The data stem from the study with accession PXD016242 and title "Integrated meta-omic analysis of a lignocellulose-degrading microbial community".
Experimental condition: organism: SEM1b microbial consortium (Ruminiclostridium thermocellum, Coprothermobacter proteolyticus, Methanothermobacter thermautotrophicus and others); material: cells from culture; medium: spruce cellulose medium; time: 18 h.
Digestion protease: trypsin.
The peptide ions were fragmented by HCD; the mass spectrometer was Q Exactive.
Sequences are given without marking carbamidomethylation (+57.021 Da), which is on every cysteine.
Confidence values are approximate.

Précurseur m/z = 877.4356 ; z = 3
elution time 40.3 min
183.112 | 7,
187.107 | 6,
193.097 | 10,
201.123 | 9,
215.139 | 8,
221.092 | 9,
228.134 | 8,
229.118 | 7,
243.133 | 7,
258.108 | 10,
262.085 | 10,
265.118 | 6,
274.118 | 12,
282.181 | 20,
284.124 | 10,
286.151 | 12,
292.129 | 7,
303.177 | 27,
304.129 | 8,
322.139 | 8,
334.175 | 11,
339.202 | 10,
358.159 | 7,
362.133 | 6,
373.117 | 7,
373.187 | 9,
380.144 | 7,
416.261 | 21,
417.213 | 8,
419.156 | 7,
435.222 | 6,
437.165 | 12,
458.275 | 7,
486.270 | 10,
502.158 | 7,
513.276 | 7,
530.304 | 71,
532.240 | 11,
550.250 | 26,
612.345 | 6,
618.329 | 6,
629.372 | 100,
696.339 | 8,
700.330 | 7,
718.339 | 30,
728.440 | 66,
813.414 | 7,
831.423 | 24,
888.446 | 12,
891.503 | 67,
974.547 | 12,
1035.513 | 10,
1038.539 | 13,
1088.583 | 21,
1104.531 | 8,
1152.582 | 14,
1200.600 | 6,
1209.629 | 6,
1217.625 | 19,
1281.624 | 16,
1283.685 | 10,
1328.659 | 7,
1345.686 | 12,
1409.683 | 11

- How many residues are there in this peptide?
  A total of 23 residues.

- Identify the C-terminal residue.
  R, that is, arginine.

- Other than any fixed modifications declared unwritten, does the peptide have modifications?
  Yes. Reportable: oxidation on M16.

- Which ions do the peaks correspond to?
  {"303.177": "y2 +QR", "416.261": "y3 +I", "530.304": "y4 +N", "629.372": "y5 +V", "728.440": "y6 +V", "891.503": "y7 +Y", "1038.539": "y8 +M[Oxidation]", "1152.582": "y9 +N", "1281.624": "y10 +E", "1409.683": "y11 +Q", "334.175": "b3 +IGY", "435.222": "b4 +T", "550.250": "b5 +D", "718.339": "b7 +PA", "831.423": "b8 +L", "888.446": "b9 +G", "1035.513": "b10 +F", "286.151": "y2-NH3", "513.276": "y4-NH3", "612.345": "y5-NH3", "974.547": "y8-CH4SO", "1088.583": "y9-CH4SO", "1217.625": "y10-CH4SO", "1345.686": "y11-CH4SO", "696.339": "y11-H2O++", "417.213": "b4-H2O", "532.240": "b5-H2O", "700.330": "b7-H2O", "813.414": "b8-H2O", "1104.531": "b11-H2O", "187.107": "SV internal", "193.097": "GY-CO internal", "221.092": "GY internal", "228.134": "VQ internal", "258.108": "QE internal", "262.085": "NM[Oxidation] internal", "265.118": "YT internal", "274.118": "GFS-H2O internal", "282.181": "PAL internal", "284.124": "DPA internal", "292.129": "GFS internal", "304.129": "GYT-H2O internal", "322.139": "GYT internal", "339.202": "PALG internal", "362.133": "YTD-H2O internal", "380.144": "YTD internal", "437.165": "GYTD internal", "486.270": "PALGF internal"}

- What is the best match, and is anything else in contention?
  IGYTDPALGFSVQENM[Oxidation]YVVNIQR, probability 0.99

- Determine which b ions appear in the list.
  b3, b4, b5, b7, b8, b9 and b10.

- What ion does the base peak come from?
  m/z: 629.372 | Ion: y5 | Description: the last 5 residues (VNIQR), charge 1+

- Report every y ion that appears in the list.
  y2, y3, y4, y5, y6, y7, y8, y9, y10 and y11.